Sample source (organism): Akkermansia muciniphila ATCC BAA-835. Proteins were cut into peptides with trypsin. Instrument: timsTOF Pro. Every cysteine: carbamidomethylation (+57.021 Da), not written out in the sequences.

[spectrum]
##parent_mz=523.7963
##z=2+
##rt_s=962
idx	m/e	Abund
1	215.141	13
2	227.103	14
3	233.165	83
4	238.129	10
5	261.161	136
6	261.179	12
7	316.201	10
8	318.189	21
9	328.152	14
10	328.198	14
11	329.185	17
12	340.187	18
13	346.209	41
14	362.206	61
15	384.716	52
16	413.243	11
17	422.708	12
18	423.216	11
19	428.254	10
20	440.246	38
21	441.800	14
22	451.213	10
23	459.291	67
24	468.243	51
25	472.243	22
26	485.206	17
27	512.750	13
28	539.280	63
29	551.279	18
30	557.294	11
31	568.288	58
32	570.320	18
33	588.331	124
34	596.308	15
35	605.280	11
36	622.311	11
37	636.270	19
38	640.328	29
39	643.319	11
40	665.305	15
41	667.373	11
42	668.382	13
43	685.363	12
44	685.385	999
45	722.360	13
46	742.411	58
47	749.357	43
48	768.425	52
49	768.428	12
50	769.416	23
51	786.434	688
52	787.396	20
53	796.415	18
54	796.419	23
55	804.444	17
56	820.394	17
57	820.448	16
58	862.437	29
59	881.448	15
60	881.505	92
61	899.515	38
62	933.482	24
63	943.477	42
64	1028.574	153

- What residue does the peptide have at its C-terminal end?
  K (lysine).

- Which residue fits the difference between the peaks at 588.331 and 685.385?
  The observed gap, 97.054, agrees with the residue mass of proline (P), 97.053.

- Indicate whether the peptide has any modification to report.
  No, nothing to report.

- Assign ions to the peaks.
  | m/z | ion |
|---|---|
| 346.209 | y3 |
| 459.291 | y4 |
| 588.331 | y5 |
| 685.385 | y6 |
| 786.434 | y7 |
| 899.515 | y8 |
| 261.161 | b2 |
| 362.206 | b3 |
| 328.198 | y3-H2O |
| 329.185 | y3-NH3 |
| 570.320 | y5-H2O |
| 667.373 | y6-H2O |
| 768.425 | y7-H2O |
| 384.716 | y7-H2O(2+) |
| 881.505 | y8-H2O |
| 233.165 | a2 |
| 227.103 | internal PE |
| 328.152 | internal TPE |
| 340.187 | internal PEL |
| 468.243 | internal PELQ |
| 539.280 | internal PELQA |

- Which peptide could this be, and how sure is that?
  FLTPELQAK
Certainty: 0.99

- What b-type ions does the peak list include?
  b2 and b3.